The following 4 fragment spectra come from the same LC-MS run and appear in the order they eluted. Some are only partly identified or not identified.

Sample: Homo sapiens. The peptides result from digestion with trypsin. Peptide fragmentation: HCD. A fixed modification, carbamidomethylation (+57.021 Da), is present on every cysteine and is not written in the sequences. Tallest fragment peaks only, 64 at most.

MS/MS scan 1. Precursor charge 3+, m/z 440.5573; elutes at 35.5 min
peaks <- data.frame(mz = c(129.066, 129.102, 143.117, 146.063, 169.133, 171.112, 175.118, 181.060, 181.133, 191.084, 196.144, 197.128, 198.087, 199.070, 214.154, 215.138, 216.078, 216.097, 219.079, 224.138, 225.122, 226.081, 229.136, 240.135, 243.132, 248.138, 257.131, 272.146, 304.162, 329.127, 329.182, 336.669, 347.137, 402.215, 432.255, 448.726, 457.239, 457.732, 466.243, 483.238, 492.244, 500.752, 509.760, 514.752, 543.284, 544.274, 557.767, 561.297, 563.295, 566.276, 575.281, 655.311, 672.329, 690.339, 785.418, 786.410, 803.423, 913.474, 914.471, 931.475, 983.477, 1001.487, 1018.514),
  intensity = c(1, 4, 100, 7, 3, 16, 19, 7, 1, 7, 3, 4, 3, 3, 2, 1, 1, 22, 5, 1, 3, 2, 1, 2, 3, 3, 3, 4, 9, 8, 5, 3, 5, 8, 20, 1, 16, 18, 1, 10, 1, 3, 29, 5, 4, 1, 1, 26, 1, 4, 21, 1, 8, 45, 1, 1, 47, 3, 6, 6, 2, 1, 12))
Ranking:
1. GLMSQLEEKER (0.99)
Theoretical neutral mass: 1318.6551 Da | Order taken from the database: G1-L2
Peak annotations:
a2+	143.117
y6+	803.423
y5+	690.339
y8++	509.760
y4+	561.297
internal-SQ	216.097
y9++	575.281
y3+	432.255
y1+	175.118
y7-NH3++	457.732
b2+	171.112
y7-H2O++	457.239
y8+	1018.514
y2+	304.162
y6++	402.215
internal-MSQ-H2O	329.127
y5-H2O+	672.329
internal-MS-CO	191.084
y7+	931.475
internal-MS	219.079
internal-SQL	329.182
internal-MSQ	347.137
y4-H2O+	543.284
y4-H2O++	272.146
y9-H2O++	566.276
y7-H2O+	913.474
internal-LE	243.132
y5-H2O++	336.669
internal-LE-H2O	225.122
internal-SQ-H2O	198.087
y8-H2O++	500.752
y7++	466.243
y6-H2O+	785.418
y8-NH3+	1001.487
y4-NH3+	544.274
internal-LE-CO	215.138

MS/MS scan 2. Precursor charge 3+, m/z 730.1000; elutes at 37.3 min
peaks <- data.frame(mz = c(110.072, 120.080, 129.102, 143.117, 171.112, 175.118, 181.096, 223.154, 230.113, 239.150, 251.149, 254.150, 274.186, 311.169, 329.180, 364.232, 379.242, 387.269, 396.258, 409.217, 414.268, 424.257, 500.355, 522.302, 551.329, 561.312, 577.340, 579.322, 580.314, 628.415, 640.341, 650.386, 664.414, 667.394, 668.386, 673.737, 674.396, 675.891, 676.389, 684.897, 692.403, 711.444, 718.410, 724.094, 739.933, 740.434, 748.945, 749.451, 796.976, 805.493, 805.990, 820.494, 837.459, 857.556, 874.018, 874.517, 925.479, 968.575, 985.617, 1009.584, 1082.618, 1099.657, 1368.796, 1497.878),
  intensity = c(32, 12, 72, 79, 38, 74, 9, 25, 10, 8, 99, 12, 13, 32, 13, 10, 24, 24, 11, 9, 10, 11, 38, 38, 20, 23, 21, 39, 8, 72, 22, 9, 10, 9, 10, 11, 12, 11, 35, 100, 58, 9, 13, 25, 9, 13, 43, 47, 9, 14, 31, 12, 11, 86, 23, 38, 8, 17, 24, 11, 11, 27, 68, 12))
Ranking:
1. GIGTLHLKPTANQKTQLLVR (0.99)
Theoretical neutral mass: 2187.2852 Da | Order taken from the database: G1-I2, G3-T4, P9-A11, K14-T15
Peak annotations:
y12++	684.897
internal-LH	251.149
y7+	857.556
a2+	143.117
y1+	175.118
y5+	628.415
y12+	1368.796
b7+	692.403
y13++ isotope	749.451
y13++	748.945
b6+	579.322
b2+	171.112
y4+	500.355
y15++ isotope	874.517
y12-NH3++	676.389
b4-H2O+	311.169
imm. H	110.072
y9+	1099.657
precursor-H2O+++	724.094
internal-LH-CO	223.154
y3+	387.269
internal-HLK	379.242
y8+	985.617
y15++	874.018
b6-H2O+	561.312
internal-PTANQK	640.341
y10-NH3++	577.340
a6+	551.329
y8-NH3+	968.575
y14++	805.493
b4+	329.180
y2+	274.186
y13-NH3++	740.434
b7-H2O+	674.396
b8+	820.494
y18++	1009.584
y12-H2O++	675.891
y9-NH3+	1082.618
b5-H2O+	424.257
internal-LHL	364.232
internal-TQ	230.113
a7+	664.414
internal-GTLH	409.217
y14-NH3++	796.976
y6-H2O+	711.444
y13-H2O++	739.933

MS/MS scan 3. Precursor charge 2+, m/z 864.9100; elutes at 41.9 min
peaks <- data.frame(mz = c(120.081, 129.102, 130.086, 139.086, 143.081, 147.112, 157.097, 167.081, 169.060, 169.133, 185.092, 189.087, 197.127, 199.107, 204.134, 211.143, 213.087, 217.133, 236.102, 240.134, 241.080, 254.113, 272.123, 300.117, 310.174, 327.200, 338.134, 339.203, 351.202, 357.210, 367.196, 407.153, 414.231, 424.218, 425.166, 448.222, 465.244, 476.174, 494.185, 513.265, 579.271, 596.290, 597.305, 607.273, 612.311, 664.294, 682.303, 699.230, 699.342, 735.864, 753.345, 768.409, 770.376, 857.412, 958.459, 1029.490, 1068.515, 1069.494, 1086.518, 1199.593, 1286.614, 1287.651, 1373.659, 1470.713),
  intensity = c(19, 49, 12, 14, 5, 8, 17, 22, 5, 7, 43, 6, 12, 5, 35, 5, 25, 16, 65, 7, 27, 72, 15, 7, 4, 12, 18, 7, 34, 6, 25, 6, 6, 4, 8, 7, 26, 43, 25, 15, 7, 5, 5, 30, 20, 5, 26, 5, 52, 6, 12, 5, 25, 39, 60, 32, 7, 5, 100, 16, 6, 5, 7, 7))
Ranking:
1. (ac)-TDPSSLGATSASFNFGK (0.90)
Theoretical neutral mass: 1727.8002 Da | Order taken from the database: T1-D2
Peak annotations:
y11+	1086.518
internal-PSS-H2O	254.113
y9+	958.459
y6+	699.342
y1-H2O+	129.102
internal-PS	185.092
y8+	857.412
y2+	204.134
y3+	351.202
y10+	1029.490
b2-H2O+	241.080
b7-H2O+	682.303
y4+	465.244
internal-DP	213.087
y7+	770.376
internal-PS-H2O	167.081
y5+	612.311
imm. F	120.081
b3-H2O+	338.134
internal-PS-CO	157.097
y12+	1199.593
internal-PSSLGA	513.265
internal-PSS	272.123
b8-H2O+	753.345
y1-NH3+	130.086
y1+	147.112
b4-H2O+	425.166
y14+	1373.659
y4-NH3+	448.222
internal-DPS	300.117
y15+	1470.713
y11-H2O+	1068.515
internal-TS	189.087
y13+	1286.614
y15++	735.864
y11-NH3+	1069.494

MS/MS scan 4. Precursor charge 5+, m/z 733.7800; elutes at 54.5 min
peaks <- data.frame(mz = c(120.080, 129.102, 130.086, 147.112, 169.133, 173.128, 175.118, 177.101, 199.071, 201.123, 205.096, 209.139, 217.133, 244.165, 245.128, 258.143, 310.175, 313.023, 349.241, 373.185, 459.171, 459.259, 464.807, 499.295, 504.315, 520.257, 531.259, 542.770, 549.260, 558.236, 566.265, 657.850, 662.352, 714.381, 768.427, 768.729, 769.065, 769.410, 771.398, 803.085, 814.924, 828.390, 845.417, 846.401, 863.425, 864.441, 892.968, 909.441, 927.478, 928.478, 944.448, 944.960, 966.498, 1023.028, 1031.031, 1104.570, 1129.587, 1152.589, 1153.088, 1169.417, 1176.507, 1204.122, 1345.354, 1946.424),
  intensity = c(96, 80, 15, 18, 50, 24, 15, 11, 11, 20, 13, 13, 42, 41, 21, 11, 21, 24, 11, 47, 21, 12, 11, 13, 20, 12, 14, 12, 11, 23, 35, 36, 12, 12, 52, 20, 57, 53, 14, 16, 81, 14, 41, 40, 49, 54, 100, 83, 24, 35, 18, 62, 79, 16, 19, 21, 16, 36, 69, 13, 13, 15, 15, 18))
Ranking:
1. FGLSSGLSNPVSLTPFQ(deam)FGVSNLGQEEKKEELPK (0.70)
2. FGLSSGLSNPVSLTPFQFGVSNLGQEEKKEELPK as its M+1 isotope (0.20)
The 1 Da shift has two readings: isotope or deamidation.
Peak annotations for the leading candidate:
y16++	892.968
imm. F	120.080
y14++	814.924
y1-H2O+	129.102
y17++	966.498
y20++	1153.088
y20+++	769.065
b9+	863.425
internal-PF-CO	217.133
y2+	244.165
b9-H2O+	845.417
b9-NH3+	846.401
y11++	657.850
internal-LS-CO	173.128
internal-PF	245.128
y19++	1104.570
internal-LS	201.123
y18++	1031.031
y1+	147.112
y9+	1129.587
y1-NH3+	130.086
y13++	771.398
b6-H2O+	531.259
b2+	205.096
b7+	662.352
y12++	714.381
internal-LTPF	459.259
a2+	177.101
b6+	549.260
internal-EK	258.143